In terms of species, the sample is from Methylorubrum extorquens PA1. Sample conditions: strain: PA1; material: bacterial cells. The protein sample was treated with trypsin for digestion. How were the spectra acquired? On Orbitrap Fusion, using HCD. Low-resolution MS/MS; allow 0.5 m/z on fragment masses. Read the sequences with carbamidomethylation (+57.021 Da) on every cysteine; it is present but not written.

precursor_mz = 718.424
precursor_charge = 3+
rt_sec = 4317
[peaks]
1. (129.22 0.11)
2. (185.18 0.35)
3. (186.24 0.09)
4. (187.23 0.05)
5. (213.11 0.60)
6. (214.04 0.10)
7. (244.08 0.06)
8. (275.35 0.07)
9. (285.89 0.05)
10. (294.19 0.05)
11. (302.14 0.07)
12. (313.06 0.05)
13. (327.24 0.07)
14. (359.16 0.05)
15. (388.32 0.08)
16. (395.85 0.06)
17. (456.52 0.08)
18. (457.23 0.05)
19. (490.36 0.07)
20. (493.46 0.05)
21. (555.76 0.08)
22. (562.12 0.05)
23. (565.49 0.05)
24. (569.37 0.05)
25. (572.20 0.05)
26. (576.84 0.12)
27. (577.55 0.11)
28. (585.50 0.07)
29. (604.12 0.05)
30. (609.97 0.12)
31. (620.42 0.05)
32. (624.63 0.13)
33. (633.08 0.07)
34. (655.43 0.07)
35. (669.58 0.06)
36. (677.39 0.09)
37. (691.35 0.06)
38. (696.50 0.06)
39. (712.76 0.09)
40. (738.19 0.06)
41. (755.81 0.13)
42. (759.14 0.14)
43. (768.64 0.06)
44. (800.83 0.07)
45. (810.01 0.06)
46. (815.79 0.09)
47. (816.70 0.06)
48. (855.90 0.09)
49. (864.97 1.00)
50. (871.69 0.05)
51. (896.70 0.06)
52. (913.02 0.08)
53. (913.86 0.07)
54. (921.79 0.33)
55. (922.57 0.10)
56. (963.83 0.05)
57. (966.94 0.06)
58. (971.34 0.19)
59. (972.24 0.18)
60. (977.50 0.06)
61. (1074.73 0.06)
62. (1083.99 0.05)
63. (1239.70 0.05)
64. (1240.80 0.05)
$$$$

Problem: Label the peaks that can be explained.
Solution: 129.22 [y1-H2O or y2-H2O(2+)] | 185.18 [a2] | 213.11 [b2] | 275.35 [y2] | 294.19 [b3-H2O] | 388.32 [y3] | 555.76 [b10-H2O(2+)] | 576.84 [y15(3+)] | 655.43 [y6] | 677.39 [y12(2+)] | 712.76 [p-H2O(3+)] | 768.64 [y7] | 815.79 [y14(2+)] | 855.90 [y15-H2O(2+) or y15-NH3(2+)] | 864.97 [y15(2+)] | 896.70 [y8] | 913.02 [y16-NH3(2+) or y16-H2O(2+)] | 921.79 [y16(2+)] | 971.34 [y17(2+)]

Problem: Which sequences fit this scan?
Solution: VLVNPDYIDVEKLPAVLKK
Match probability: 0.99